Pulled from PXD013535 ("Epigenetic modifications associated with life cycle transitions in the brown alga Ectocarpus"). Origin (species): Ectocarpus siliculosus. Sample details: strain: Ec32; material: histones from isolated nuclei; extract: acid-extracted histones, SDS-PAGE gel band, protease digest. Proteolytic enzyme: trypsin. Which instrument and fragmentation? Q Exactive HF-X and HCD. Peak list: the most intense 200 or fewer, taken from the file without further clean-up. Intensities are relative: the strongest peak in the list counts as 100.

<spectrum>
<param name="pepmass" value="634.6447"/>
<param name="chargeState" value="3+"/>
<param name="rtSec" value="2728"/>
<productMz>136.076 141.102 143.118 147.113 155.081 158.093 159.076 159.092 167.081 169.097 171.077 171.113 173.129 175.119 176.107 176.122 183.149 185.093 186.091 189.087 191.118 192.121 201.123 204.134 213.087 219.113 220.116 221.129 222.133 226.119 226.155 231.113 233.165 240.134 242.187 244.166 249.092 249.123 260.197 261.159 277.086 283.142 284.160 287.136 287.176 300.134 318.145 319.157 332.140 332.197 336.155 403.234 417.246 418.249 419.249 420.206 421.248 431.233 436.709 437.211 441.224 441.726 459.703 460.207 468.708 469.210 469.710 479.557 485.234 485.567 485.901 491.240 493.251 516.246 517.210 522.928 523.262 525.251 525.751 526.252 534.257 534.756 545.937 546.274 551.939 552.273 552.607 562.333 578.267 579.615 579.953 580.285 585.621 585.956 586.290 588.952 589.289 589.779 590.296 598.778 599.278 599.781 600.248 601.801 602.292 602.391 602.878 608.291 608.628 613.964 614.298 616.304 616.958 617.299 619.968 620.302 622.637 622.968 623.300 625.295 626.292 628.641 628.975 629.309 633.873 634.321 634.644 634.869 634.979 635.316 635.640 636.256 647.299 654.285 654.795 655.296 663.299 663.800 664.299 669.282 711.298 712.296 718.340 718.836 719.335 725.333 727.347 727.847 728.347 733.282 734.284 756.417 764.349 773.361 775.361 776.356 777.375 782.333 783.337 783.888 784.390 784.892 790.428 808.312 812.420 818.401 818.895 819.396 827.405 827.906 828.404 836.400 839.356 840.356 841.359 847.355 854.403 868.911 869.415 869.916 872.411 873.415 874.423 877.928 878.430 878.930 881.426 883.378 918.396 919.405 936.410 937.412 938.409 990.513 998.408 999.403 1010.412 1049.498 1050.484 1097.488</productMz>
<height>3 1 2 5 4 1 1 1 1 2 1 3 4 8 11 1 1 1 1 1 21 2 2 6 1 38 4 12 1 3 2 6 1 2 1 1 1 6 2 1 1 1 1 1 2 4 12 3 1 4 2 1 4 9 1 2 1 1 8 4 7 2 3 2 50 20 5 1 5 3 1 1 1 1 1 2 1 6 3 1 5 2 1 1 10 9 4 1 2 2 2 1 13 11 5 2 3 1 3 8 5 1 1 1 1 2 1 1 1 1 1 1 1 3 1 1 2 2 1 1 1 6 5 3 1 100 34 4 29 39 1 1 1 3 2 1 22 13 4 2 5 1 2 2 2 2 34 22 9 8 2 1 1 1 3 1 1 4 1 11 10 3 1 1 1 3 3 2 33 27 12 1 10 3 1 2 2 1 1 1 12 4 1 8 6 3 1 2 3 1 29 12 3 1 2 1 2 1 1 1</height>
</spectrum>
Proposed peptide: FTSIKEEADRFSAAC[Propionamide]R (prob. 0.70)
Fragment matches: 175.119 (y1) | 420.206 (y3) | 491.240 (y4) | 578.267 (y5) | 725.333 (y6) | 441.224 (y7++) | 534.257 (y9++) | 598.778 (y10++) | 663.299 (y11++) | 727.347 (y12++) | 783.888 (y13++) | 522.928 (y13+++) | 827.405 (y14++) | 551.939 (y14+++) | 877.928 (y15++) | 585.621 (y15+++) | 249.123 (b2) | 336.155 (b3) | 158.093 (y1-NH3) | 332.140 (y2-NH3) | 1049.498 (y9-H2O) | 1050.484 (y9-NH3) | 525.251 (y9-H2O++) | 718.340 (y12-H2O++) | 718.836 (y12-NH3++) | 231.113 (b2-H2O) | 318.145 (b3-H2O) | 431.233 (b4-H2O) | 221.129 (a2) | 628.641 (p-H2O+++) | 634.644 (p+++) | 176.122 (y1 iso1) | 222.133 (a2 iso1) | 441.726 (y7++ iso1) | 523.262 (y13+++ iso1) | 525.751 (y9-H2O++ iso1) | 526.252 (y9-H2O++ iso2) | 534.756 (y9++ iso1) | 552.273 (y14+++ iso1) | 552.607 (y14+++ iso2) | 585.956 (y15+++ iso1) | 586.290 (y15+++ iso2) | 599.278 (y10++ iso1) | 599.781 (y10++ iso2) | 628.975 (p-H2O+++ iso1) | 629.309 (p-H2O+++ iso2) | 634.979 (p+++ iso1) | 635.316 (p+++ iso2) | 663.800 (y11++ iso1) | 664.299 (y11++ iso2) | 719.335 (y12-NH3++ iso1) | 727.847 (y12++ iso1) | 728.347 (y12++ iso2) | 784.390 (y13++ iso1) | 784.892 (y13++ iso2) | 827.906 (y14++ iso1) | 828.404 (y14++ iso2) | 878.430 (y15++ iso1) | 878.930 (y15++ iso2)